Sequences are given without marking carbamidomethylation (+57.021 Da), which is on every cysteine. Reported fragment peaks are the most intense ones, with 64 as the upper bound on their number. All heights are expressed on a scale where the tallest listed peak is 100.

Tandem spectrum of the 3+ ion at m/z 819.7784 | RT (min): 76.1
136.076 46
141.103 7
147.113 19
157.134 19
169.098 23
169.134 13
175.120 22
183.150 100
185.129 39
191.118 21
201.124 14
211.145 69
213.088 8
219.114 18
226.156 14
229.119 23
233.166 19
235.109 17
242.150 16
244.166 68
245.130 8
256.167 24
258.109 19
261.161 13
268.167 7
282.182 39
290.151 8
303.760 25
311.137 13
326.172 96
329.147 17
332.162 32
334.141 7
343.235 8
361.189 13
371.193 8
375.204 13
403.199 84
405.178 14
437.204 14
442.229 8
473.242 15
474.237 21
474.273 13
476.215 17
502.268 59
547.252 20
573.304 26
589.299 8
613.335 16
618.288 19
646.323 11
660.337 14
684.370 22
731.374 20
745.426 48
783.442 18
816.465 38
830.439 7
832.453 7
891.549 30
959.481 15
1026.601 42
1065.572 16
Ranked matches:
1. IAAFADAAVEPIDFPIAPAYAVPK | secure, 99%
Modifications: none
Molecular formula: C118H177N25O32
Mass error: +5.8 ppm
Matched intensity: 58%
Bonds covered: 14 of 23
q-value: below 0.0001
Order not shown by the fragments: I1-A2, F4-A5, P11-F14, P15-I16, P18-A21
Labelled peaks: y1 147.113, y2 244.166, y3 343.235, y7 745.426, y8 816.465, y10 1026.601, b2 185.129, b3 256.167, b5 474.273, b6 589.299, b7 660.337, b8 731.374, b9 830.439, b10 959.481, y2-H2O 226.156, a2 157.134, int(AAV) 242.150, int(ADA) 258.109, int(AVP) 268.167, int(PIA) 282.182, int(AAF) 290.151, int(VEP) 326.172, int(ADAA) 329.147, int(PAY) 332.162, int(FAD) 334.141, int(AAFA) 361.189, int(AAVE) 371.193, int(APAY) 403.199, int(AFAD) 405.178, int(PIDF) 473.242, int(PAYAV) 502.268, int(PIAPAY) 613.335, Imm-Y 136.076

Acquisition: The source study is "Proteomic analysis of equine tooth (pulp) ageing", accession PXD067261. Material from Equus caballus was analysed. Sample details: material: dental pulp of cheek tooth; extract: guanidine hydrochloride extract. Proteins were digested with trypsin. Spectra from Q Exactive HF.